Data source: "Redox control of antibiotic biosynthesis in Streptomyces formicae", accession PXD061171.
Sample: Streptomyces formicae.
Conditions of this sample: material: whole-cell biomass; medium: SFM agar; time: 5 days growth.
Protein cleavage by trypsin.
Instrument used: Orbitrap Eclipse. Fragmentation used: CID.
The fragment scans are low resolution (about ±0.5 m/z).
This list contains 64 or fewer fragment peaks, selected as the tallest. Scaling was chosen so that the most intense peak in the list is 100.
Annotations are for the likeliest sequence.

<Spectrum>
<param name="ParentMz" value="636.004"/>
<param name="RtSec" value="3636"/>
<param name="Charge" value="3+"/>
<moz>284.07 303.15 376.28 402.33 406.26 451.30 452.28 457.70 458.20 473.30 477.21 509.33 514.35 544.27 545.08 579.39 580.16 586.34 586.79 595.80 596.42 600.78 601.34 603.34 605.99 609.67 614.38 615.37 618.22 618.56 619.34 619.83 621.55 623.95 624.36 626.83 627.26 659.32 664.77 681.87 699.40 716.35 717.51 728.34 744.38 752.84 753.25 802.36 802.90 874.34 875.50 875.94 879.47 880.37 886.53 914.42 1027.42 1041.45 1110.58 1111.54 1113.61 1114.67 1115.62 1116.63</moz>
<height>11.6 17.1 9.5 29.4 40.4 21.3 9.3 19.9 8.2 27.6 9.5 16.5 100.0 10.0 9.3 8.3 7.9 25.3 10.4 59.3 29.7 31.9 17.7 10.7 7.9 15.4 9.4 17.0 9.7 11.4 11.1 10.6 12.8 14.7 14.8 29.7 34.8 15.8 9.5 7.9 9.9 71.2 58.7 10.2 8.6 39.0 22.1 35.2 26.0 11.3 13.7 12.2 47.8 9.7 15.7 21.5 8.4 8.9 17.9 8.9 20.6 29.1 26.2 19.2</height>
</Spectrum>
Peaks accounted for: y2 at 303.15, y3 at 402.33, y4 at 473.30, y5 at 544.27, y6 at 659.32, y7 at 716.35, y8 at 879.47, b1 at 406.26, b5 at 728.34, b7 at 914.42, b8^2 at 514.35, b9^2 at 595.80, b10^2 at 624.36, b11^2 at 681.87, b13^2 at 752.84, b14^2 at 802.36, b9-18^2 at 586.79, b10-18^2 at 615.37, a7 at 886.53, y8+i at 880.37
Assignment: [+304.2071]-TPGAPADLYGDAAVQR (confidence 99%)
PTMs: a TMTpro tag on the N-terminus
Formula: C77[13C]7H133N21[15N]2O27
Calculated mass: 1904.9917 Da
Backbone bonds with an ion: 10 of 15
Source protein: Polysaccharide lyase, family 8 (KY5_6364, A0A291QIH0)
Protein positions: 113-128
Species: Streptomyces formicae
Precursor neutral mass: 1904.990 Da
Stretches of unproven order: P2-P5, A6-D7, Q15-R16